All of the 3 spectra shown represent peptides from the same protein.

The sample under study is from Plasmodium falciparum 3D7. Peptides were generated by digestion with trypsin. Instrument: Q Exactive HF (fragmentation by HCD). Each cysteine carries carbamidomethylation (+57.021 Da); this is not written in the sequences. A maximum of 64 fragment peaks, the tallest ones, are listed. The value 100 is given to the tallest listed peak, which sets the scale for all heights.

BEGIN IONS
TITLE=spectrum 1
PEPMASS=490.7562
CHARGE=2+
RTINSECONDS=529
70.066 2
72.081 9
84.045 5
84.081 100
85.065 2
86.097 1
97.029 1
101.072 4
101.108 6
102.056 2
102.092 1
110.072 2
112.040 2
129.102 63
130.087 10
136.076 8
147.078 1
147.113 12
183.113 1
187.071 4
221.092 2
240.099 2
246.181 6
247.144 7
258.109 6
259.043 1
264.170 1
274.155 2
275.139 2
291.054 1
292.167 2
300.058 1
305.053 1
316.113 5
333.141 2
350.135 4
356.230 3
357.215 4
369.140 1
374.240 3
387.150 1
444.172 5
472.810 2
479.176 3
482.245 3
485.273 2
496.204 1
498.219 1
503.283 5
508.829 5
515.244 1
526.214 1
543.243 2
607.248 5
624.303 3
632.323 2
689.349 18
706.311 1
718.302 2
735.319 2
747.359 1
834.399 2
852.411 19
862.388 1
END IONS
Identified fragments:
  147.113 y1
  246.181 y2
  374.240 y3
  503.283 y4
  632.323 y5
  689.349 y6
  852.411 y7
  292.167 b2
  834.399 b7
  129.102 y1-H2O
  130.087 y1-NH3
  356.230 y3-H2O
  357.215 y3-NH3
  485.273 y4-H2O
  274.155 b2-H2O
  275.139 b2-NH3
  718.302 b6-NH3
  101.108 a1
  264.170 a2
  482.245 p-NH3²⁺
  316.113 internal GEE
  350.135 internal YGE
  369.140 internal EEQ-H2O
  387.150 internal EEQ
  444.172 internal GEEQ
  479.176 internal YGEE
  72.081 V immonium
  84.045 E-H2O immonium
  84.081 K-NH3 immonium
  101.072 Q immonium
  102.056 E immonium
  136.076 Y immonium
Plausible peptides:
#1 KYGEEQVK | 99%

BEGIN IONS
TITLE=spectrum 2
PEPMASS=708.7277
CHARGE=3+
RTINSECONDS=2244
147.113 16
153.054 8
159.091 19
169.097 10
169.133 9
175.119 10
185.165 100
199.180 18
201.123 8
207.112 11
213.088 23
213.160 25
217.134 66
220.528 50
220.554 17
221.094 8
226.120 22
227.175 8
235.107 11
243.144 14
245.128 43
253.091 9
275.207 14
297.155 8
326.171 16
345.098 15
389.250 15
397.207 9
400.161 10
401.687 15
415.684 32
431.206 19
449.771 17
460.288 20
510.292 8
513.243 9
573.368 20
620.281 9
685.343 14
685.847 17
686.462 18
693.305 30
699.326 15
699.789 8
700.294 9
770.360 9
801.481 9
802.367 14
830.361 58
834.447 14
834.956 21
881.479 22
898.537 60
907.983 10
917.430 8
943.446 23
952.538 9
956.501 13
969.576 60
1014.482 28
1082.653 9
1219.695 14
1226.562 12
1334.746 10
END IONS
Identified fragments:
  147.113 y1
  275.207 y2
  389.250 y3
  460.288 y4
  573.368 y5
  686.462 y6
  801.481 y7
  898.537 y8
  449.771 y8²⁺
  969.576 y9
  1082.653 y10
  1334.746 y12
  834.447 y14²⁺
  907.983 y15²⁺
  956.501 y16²⁺
  213.160 b2
  952.538 y9-NH3
  185.165 a2
  326.171 internal PDI
  397.207 internal IAPD
  400.161 internal FDH
  431.206 internal PFW
  510.292 internal PDILA
  513.243 internal FDHI
  693.305 internal PFWFD
  830.361 internal PFWFDH
  159.091 W immonium
Plausible peptides:
#1 VLPFWFDHIAPDILANKK | 99%

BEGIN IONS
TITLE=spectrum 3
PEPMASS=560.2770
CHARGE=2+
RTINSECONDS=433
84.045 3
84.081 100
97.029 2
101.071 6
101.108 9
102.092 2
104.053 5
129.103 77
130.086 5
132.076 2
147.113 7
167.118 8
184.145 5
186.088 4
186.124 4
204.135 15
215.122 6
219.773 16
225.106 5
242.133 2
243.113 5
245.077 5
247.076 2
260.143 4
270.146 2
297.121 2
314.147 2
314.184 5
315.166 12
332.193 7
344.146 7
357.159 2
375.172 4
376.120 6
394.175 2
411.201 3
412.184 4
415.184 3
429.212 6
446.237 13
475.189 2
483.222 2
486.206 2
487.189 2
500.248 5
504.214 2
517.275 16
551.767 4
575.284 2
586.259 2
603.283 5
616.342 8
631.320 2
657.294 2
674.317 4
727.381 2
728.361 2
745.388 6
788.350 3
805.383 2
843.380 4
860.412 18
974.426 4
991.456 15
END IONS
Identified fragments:
  147.113 y1
  204.135 y2
  332.193 y3
  446.237 y4
  517.275 y5
  616.342 y6
  745.388 y7
  860.412 y8
  991.456 y9
  260.143 b2
  375.172 b3
  504.214 b4
  603.283 b5
  674.317 b6
  129.103 y1-H2O
  130.086 y1-NH3
  186.124 y2-H2O
  314.184 y3-H2O
  315.166 y3-NH3
  429.212 y4-NH3
  500.248 y5-NH3
  727.381 y7-H2O
  728.361 y7-NH3
  843.380 y8-NH3
  974.426 y9-NH3
  242.133 b2-H2O
  357.159 b3-H2O
  486.206 b4-H2O
  487.189 b4-NH3
  586.259 b5-NH3
  657.294 b6-NH3
  101.108 a1
  575.284 a5
  551.767 p-NH3²⁺
  186.088 internal AN
  245.077 internal DE
  247.076 internal MD
  314.147 internal ANQ
  344.146 internal DEV
  376.120 internal MDE
  415.184 internal DEVA
  475.189 internal MDEV
  84.045 E-H2O immonium
  84.081 K-NH3 immonium
  101.071 Q immonium
  104.053 M immonium
Plausible peptides:
#1 KMDEVANQGK | 99%

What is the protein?
Phosphoglycerate mutase (PF3D7_1120100, Q8IIG6).

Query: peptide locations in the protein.
KYGEEQVK (106-113), VLPFWFDHIAPDILANKK (161-178), KMDEVANQGK (239-248).

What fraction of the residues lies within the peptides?
Covered residues: 36/250 (14%).